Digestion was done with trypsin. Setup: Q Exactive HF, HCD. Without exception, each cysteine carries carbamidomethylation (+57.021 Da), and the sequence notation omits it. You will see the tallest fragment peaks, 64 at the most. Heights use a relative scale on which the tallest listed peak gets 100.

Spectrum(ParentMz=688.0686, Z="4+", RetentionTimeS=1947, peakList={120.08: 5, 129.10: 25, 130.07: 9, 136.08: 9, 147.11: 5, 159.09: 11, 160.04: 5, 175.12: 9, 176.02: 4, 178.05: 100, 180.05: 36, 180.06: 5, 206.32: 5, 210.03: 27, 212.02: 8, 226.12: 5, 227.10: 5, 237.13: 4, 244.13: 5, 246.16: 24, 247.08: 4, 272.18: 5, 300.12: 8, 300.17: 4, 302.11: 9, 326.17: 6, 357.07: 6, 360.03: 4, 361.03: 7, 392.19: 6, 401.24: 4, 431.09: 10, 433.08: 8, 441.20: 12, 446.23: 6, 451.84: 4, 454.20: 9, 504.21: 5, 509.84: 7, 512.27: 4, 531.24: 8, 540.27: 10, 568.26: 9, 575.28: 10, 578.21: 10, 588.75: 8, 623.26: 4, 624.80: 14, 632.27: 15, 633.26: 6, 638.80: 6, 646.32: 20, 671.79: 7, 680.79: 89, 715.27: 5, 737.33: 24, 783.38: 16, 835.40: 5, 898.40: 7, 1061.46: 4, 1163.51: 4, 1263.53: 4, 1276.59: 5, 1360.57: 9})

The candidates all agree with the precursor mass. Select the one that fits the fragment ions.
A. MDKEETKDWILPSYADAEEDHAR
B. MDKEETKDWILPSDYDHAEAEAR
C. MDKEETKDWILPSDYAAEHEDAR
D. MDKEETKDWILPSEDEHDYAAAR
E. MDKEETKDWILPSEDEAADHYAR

It is B, MDKEETKDWILPSDYDHAEAEAR. Looking at matched b and y ions, we get 15 for A, 23 for B, 18 for C, 15 for D and 15 for E.

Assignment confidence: near certain
Labelled peaks: {"136.08": "Y immonium", "159.09": "W immonium", "175.12": "y1", "244.13": "int DK", "246.16": "y2", "247.08": "b2", "272.18": "int WI-CO", "300.12": "int PSD", "300.17": "int WI", "302.11": "int DW", "392.19": "y7²⁺", "446.23": "y4", "454.20": "y12³⁺", "504.21": "b4", "531.24": "y9²⁺", "575.28": "y5", "578.21": "int PSDYD", "588.75": "y10²⁺", "623.26": "y11-H2O²⁺", "632.27": "y11²⁺", "633.26": "b5", "638.80": "b10²⁺", "646.32": "y6", "671.79": "y12-H2O²⁺", "680.79": "y12²⁺", "715.27": "int PSDYDH", "737.33": "y13²⁺", "783.38": "y7", "898.40": "y8", "1061.46": "y9", "1163.51": "b9", "1263.53": "y11", "1276.59": "b10", "1360.57": "y12"}